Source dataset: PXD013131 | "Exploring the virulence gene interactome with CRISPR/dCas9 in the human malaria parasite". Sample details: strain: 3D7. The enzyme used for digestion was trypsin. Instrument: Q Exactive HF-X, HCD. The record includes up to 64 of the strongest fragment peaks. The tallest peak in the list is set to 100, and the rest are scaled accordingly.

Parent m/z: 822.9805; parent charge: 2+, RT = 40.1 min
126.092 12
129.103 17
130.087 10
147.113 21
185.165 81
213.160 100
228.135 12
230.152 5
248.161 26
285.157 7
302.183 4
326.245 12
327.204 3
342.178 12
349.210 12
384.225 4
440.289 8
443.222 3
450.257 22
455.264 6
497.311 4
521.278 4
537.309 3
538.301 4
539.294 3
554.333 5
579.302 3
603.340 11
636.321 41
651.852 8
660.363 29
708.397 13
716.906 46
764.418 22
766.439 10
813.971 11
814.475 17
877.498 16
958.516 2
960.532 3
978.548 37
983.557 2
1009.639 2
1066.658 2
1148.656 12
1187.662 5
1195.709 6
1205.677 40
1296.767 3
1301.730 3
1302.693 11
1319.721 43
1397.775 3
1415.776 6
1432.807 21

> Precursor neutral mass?
Take the m/z, subtract 1.00728, multiply what remains by 2, and you get 1643.946 Da.

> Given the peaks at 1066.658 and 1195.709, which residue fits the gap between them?
Gap of 129.051 observed, consistent with residue mass 129.043 for glutamate (E).

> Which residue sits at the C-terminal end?
Lysine, i.e. K.

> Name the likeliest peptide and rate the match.
LVINGK[+42.0106]TLKGETTTK
P(correct): 0.90

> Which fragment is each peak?
126.092: imm K(ac)-NH3
129.103: y1-H2O
130.087: y1-NH3
147.113: y1
185.165: a2
213.160: b2
228.135: internal IN
230.152: y2-H2O
248.161: y2
285.157: internal ING
326.245: b3
327.204: internal VIN
342.178: internal NGK[+42.0106]
349.210: y3
384.225: internal VING
440.289: b4
450.257: y4
455.264: internal INGK[+42.0106]
497.311: b5
579.302: y5
603.340: y11²⁺
636.321: y6
651.852: y12-NH3²⁺
660.363: y12²⁺
708.397: y13-NH3²⁺
716.906: y13²⁺
764.418: y7
766.439: y14²⁺
813.971: precursor-H2O²⁺
814.475: precursor-NH3²⁺
877.498: y8
960.532: y9-H2O
978.548: y9
1009.639: b9
1066.658: b10
1148.656: y10
1187.662: y11-H2O
1195.709: b11
1205.677: y11
1296.767: b12
1302.693: y12-NH3
1319.721: y12
1415.776: y13-NH3
1432.807: y13